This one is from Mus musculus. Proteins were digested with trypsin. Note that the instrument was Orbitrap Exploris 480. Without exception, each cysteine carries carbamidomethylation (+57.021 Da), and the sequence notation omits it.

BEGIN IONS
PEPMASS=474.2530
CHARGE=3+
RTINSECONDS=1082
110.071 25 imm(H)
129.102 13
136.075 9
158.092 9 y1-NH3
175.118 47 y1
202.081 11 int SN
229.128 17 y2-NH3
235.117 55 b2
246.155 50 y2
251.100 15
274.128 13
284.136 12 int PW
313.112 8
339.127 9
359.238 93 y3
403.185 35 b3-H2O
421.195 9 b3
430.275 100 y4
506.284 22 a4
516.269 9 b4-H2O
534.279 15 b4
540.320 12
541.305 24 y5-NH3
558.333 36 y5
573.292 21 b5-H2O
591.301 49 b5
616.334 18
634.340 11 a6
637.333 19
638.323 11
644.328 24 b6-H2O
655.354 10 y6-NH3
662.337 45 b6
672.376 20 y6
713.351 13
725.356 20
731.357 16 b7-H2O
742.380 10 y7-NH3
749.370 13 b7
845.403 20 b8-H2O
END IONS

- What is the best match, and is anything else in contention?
  HPWLGASNQALAR, probability 0.99